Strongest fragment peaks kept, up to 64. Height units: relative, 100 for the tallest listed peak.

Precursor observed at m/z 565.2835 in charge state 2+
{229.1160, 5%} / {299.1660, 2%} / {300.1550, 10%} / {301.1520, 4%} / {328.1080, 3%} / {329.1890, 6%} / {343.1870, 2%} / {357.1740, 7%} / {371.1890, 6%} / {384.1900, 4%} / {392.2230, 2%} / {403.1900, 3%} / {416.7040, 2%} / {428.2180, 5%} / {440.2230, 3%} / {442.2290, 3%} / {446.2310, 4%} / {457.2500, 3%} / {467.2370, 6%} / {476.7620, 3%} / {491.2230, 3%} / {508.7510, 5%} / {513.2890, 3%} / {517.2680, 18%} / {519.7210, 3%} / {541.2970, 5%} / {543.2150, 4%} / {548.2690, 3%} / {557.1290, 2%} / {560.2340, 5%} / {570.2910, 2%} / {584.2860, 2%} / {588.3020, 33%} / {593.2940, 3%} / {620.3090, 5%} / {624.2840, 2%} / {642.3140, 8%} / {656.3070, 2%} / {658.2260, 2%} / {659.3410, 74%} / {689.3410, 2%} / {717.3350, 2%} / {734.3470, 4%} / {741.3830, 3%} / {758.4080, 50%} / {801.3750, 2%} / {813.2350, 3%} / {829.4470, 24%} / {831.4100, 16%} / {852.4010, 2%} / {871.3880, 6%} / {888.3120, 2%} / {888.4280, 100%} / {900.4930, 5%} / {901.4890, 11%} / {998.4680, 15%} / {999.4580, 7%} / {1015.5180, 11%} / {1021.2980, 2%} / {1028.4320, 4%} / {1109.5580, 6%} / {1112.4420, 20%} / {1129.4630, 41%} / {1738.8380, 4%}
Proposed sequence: IQGPNYQPGR
Match confidence: confident, 99%
Could also be: n/a
Modified residues: none
Elemental formula: C49H76N16O15
Calculated monoisotopic mass: 1128.5676 Da
Protein's organism: Periconia digitata
Precursor neutral mass: 1128.552 Da
Order not fixed by the main ion series: P8-R10
Ions assigned:
{229.1160, 5%} [none] / {299.1660, 2%} [b3] / {300.1550, 10%} [none] / {301.1520, 4%} [none] / {328.1080, 3%} [none] / {329.1890, 6%} [y3] / {343.1870, 2%} [none] / {357.1740, 7%} [none] / {371.1890, 6%} [none] / {384.1900, 4%} [none] / {392.2230, 2%} [none] / {403.1900, 3%} [none] / {416.7040, 2%} [none] / {428.2180, 5%} [none] / {440.2230, 3%} [y4-NH3] / {442.2290, 3%} [none] / {446.2310, 4%} [none] / {457.2500, 3%} [y4] / {467.2370, 6%} [none] / {476.7620, 3%} [none] / {491.2230, 3%} [none] / {508.7510, 5%} [y9^2+] / {513.2890, 3%} [none] / {517.2680, 18%} [none] / {519.7210, 3%} [none] / {541.2970, 5%} [none] / {543.2150, 4%} [none] / {548.2690, 3%} [none] / {557.1290, 2%} [none] / {560.2340, 5%} [none] / {570.2910, 2%} [none] / {584.2860, 2%} [none] / {588.3020, 33%} [none] / {593.2940, 3%} [none] / {620.3090, 5%} [y5] / {624.2840, 2%} [none] / {642.3140, 8%} [none] / {656.3070, 2%} [b6-NH3] / {658.2260, 2%} [none] / {659.3410, 74%} [none] / {689.3410, 2%} [none] / {717.3350, 2%} [y6-NH3] / {734.3470, 4%} [y6] / {741.3830, 3%} [none] / {758.4080, 50%} [none] / {801.3750, 2%} [b7] / {813.2350, 3%} [none] / {829.4470, 24%} [none] / {831.4100, 16%} [y7] / {852.4010, 2%} [none] / {871.3880, 6%} [y8-NH3] / {888.3120, 2%} [none] / {888.4280, 100%} [y8] / {900.4930, 5%} [none] / {901.4890, 11%} [none] / {998.4680, 15%} [none] / {999.4580, 7%} [y9-NH3] / {1015.5180, 11%} [none] / {1021.2980, 2%} [none] / {1028.4320, 4%} [none] / {1109.5580, 6%} [none] / {1112.4420, 20%} [none] / {1129.4630, 41%} [none] / {1738.8380, 4%} [none]

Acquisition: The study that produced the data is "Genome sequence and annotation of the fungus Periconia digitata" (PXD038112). The sample is from Periconia digitata. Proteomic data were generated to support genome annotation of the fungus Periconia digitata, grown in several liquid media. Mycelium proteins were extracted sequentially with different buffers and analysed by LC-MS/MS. The sample: strain: Y3 (CNCM I-4278); material: mycelium. Proteins were digested with trypsin. The experiment used timsTOF Pro as its mass spectrometer.